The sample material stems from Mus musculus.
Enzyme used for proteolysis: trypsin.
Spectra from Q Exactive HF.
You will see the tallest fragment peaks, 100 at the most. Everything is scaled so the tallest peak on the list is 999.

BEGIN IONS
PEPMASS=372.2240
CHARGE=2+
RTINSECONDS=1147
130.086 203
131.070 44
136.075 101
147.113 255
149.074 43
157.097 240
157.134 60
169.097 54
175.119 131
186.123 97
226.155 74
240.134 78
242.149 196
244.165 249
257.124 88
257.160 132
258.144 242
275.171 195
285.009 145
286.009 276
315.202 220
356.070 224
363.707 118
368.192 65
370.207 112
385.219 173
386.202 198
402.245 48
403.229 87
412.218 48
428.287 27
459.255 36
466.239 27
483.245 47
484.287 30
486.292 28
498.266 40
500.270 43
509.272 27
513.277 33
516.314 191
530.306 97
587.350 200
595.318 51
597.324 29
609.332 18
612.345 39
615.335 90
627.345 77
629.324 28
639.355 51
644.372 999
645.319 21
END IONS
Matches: {"VGALQQK": 0.99}
Mods: none
Chemical formula: C32H58N10O10
Calculated mass: 742.4337 Da
Precursor error: -0.4 ppm
Backbone bonds with an ion: 6 of 6
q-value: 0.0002
Source protein: MAX gene-associated protein (Mga, A2AWL7)
Location: 1538-1544
Protein's organism: Mus musculus
Observed mass: 742.433 Da
Order not fixed by the main ion series: none
Matched peaks:
130.086	y1-NH3
147.113	y1
157.097	b2
242.149	int(LQ)
257.124	int(QQ)
257.160	y2-H2O
258.144	y2-NH3
275.171	y2
363.707	precursor-NH3^2
370.207	int(LQQ)
385.219	y3-H2O
386.202	y3-NH3
403.229	y3
516.314	y4
587.350	y5
627.345	y6-NH3
644.372	y6